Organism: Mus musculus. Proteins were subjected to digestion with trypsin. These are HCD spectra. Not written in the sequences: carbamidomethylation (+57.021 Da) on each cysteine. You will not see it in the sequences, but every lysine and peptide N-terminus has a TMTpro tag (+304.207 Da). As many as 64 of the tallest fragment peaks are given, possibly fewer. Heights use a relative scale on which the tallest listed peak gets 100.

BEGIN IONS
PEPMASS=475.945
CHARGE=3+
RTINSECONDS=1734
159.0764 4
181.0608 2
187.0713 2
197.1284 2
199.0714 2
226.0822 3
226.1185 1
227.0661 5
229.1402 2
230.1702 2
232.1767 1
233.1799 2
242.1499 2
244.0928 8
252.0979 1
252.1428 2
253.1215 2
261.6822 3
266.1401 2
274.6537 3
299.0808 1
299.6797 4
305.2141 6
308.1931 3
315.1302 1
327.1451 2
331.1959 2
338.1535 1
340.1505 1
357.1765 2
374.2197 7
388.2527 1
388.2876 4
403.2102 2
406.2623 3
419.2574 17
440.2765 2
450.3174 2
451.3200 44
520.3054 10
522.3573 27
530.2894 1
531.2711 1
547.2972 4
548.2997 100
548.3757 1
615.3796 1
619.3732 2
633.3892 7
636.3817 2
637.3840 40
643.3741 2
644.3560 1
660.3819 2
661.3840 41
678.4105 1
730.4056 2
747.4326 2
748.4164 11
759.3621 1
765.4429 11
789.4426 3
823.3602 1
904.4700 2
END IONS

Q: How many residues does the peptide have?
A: It contains 7 residues.

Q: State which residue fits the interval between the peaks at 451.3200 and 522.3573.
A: The observed gap, 71.0373, agrees with the residue mass of alanine (A), 71.0371.

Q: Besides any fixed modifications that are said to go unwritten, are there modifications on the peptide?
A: Negative.

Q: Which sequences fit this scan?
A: NELQDAK
Posterior probability: 0.99
Alternative assignments: none close

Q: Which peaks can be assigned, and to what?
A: y1 +K 451.3200; y2 +A 522.3573; y2^2+ 261.6822; y3 +D 637.3840; y4 +Q 765.4429; b1 +N 419.2574; b2 +E 548.2997; b3 +L 661.3840; b4 +Q 789.4426; b5 +D 904.4700; y3-H2O 619.3732; y4-H2O 747.4326; y4-NH3 748.4164; y4-H2O^2+ 374.2197; b2-H2O 530.2894; b2-NH3 531.2711; b3-H2O 643.3741; b3-NH3 644.3560; a2 520.3054; a3 633.3892; int(DA-CO) 159.0764; int(DA) 187.0713; int(LQ) 242.1499; int(QD) 244.0928; int(QDA) 315.1302; int(LQD) 357.1765; tag ion 305.2141